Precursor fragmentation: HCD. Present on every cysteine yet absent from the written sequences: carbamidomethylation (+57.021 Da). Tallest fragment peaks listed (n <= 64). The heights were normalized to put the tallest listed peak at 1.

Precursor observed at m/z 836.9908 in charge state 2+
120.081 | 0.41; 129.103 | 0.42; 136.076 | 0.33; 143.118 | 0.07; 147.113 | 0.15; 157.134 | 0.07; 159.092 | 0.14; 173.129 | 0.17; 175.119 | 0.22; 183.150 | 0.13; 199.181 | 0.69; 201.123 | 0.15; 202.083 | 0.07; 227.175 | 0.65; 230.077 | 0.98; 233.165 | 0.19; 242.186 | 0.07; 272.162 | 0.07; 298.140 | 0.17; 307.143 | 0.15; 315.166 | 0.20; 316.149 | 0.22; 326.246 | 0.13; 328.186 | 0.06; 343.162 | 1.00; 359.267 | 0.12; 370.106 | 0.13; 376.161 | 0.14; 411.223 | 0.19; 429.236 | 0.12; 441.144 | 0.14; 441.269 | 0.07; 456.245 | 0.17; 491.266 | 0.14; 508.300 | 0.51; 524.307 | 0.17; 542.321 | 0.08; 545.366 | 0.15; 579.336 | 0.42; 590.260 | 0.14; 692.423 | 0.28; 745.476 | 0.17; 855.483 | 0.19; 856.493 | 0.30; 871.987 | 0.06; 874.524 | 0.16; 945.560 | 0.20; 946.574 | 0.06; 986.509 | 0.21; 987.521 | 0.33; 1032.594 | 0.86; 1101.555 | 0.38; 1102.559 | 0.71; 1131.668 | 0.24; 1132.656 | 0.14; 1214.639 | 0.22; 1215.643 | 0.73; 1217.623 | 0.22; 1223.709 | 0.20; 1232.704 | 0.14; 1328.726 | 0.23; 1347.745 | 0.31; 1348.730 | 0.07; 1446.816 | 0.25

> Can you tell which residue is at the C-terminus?
Lysine, K.

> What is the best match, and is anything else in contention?
LIVDTVSAESLSVLVK
Estimated confidence: 0.99

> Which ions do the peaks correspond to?
129.103 (y1-H2O), 147.113 (y1), 199.181 (a2), 227.175 (b2), 298.140 (internal VDT-H2O), 316.149 (internal VDT), 326.246 (b3), 328.186 (internal IVD), 359.267 (y3), 429.236 (internal IVDT), 441.269 (b4), 524.307 (b5-H2O), 542.321 (b5), 545.366 (y5), 745.476 (y7), 874.524 (y8), 945.560 (y9), 1032.594 (y10), 1131.668 (y11), 1215.643 (b12), 1232.704 (y12), 1347.745 (y13), 1446.816 (y14)
Likely co-fragmented peptide: DNLLLDMYLAPHVR [z=2] - 175.119 (y1), 230.077 (b2), 343.162 (b3), 456.245 (b4), 508.300 (y4), 579.336 (y5), 692.423 (y6), 855.483 (y7), 1101.555 (y9), 1214.639 (y10)